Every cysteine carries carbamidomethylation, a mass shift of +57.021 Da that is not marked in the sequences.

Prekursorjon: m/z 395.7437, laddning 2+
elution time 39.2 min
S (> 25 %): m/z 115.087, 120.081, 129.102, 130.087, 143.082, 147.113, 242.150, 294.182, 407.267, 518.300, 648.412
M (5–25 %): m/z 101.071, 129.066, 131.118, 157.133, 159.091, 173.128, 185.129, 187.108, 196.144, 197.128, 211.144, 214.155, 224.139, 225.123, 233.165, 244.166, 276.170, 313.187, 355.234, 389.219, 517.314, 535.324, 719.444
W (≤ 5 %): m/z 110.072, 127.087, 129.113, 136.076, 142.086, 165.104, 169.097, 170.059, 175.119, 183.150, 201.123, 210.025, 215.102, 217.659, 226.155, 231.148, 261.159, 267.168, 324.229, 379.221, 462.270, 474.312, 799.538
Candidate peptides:
  AALQIFK, probability 0.99
Modifications: none; Elemental formula: C38H63N9O9; Error: -2.6 ppm; Intensity explained: 80%; Backbone bonds with an ion: 6 of 6; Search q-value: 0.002; Protein match: Sister chromatid cohesion protein PDS5 homolog B (Pds5b, Q4VA53); Protein positions: 687-693; Precursor neutral mass: 789.473 Da; Order not fixed by the main ion series: none
Fragment assignments: 147.113 = y1 +K, 294.182 = y2 +F, 407.267 = y3 +I, 535.324 = y4 +Q, 648.412 = y5 +L, 719.444 = y6 +A, 143.082 = b2 +AA, 129.102 = y1-H2O, 130.087 = y1-NH3, 276.170 = y2-H2O, 517.314 = y4-H2O, 518.300 = y4-NH3, 115.087 = a2, 157.133 = int(AL-CO), 185.129 = int(AL), 214.155 = int(LQ-CO), 233.165 = int(IF-CO), 242.150 = int(LQ), 261.159 = int(IF), 313.187 = int(ALQ), 355.234 = int(LQI), 389.219 = int(QIF), 101.071 = Imm-Q, 120.081 = Imm-F

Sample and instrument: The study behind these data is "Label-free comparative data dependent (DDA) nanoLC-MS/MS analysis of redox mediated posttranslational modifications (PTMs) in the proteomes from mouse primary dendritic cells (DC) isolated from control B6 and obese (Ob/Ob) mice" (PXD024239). The sample analysed here came from Mus musculus. Enzyme: trypsin. Mass spectrometer used: Q Exactive HF.